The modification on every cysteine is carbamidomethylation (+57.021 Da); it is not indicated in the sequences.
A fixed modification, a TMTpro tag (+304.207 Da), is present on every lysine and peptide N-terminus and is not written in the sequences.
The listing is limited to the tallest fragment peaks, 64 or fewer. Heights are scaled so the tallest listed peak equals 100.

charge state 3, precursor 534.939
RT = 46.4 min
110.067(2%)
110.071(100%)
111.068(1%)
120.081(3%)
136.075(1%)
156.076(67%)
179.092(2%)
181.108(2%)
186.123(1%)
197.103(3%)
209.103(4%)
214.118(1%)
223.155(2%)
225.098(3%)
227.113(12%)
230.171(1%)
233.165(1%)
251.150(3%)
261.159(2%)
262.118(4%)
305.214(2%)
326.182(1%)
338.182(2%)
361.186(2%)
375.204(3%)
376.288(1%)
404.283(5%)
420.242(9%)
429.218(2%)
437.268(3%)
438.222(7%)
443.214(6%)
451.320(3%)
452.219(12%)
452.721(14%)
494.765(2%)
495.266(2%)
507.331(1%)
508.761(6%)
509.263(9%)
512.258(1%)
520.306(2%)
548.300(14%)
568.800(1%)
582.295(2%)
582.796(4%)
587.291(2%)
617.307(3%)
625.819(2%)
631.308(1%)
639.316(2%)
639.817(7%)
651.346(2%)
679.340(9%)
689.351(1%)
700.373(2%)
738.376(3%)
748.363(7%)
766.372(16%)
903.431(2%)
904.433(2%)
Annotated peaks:
* 156.076 = y1+ +H
* 227.113 = y2+ +A
* 326.182 = y3+ +V
* 587.291 = y5+ +FN
* 700.373 = y6+ +L
* 420.242 = b1+ +D
* 548.300 = b2+ +Q
* 679.340 = b3+ +M
* 766.372 = b4+ +S
* 903.431 = b5+ +H
* 452.219 = b5++
* 508.761 = b6++ +L
* 582.295 = b7++ +F
* 639.316 = b8++ +N
* 209.103 = y2-H2O+
* 748.363 = b4-H2O+
* 443.214 = b5-H2O++
* 520.306 = a2+
* 651.346 = a3+
* 738.376 = a4+
* 186.123 = internal NV-CO
* 197.103 = internal SH-CO
* 214.118 = internal NV
* 223.155 = internal HL-CO
* 225.098 = internal SH
* 233.165 = internal LF-CO
* 251.150 = internal HL
* 261.159 = internal LF
* 262.118 = internal FN
* 338.182 = internal SHL
* 361.186 = internal FNV
* 375.204 = internal LFN
* 512.258 = internal HLFN
* 110.071 = immonium H
* 120.081 = immonium F
* 305.214 = cleaved tag
Potential peptides:
- DQMSHLFNVAH - 99%
Backbone bonds with an ion: 10 of 10; Species: Homo sapiens; Termini: one end was not made by the enzyme; Stretches of unproven order: none

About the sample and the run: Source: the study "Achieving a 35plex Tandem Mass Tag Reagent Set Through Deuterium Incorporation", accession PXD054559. Sample origin: Homo sapiens. Sample details: material: cells. Proteolytic enzyme: trypsin. Precursors were fragmented using HCD.